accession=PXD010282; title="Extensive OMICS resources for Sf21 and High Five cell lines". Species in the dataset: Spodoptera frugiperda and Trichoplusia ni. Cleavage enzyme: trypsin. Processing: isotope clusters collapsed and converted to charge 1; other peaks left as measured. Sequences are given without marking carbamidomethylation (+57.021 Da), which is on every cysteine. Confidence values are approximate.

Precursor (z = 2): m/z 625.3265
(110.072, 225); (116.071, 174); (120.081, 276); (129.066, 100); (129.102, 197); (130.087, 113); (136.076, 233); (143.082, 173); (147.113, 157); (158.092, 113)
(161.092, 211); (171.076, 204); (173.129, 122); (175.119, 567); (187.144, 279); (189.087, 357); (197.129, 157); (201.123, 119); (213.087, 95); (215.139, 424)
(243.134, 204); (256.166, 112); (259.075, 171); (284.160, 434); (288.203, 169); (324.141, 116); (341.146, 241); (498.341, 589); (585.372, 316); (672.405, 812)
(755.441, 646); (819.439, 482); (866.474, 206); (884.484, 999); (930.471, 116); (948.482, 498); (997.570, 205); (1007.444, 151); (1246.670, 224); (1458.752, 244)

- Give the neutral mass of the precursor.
  It is 1248.638 Da, since (m/z − 1.00728) × 2 gives that value.

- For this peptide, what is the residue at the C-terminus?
  R, arginine.

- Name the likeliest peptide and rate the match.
  STIEM[Oxidation]SSPLLR
Assignment confidence: 99%

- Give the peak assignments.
  y8-CH4SO (884.48), y6 (672.41), y7-CH4SO (755.44), y4 (498.34), y1 (175.12), y8 (948.48), y7 (819.44), b3-H2O (284.16), internal-TI (215.14), b2 (189.09), y5 (585.37), internal-TI-CO (187.14), a2 (161.09), y9-CH4SO (997.57), b2-H2O (171.08), internal-IE (243.13), y2 (288.20), internal-TI-H2O (197.13), y8-H2O (930.47), y1-NH3 (158.09)

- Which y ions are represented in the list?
  y1, y2, y4, y5, y6, y7 and y8.

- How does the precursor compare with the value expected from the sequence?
  With a calculated m/z of 625.3265, the error comes to 0.0 ppm.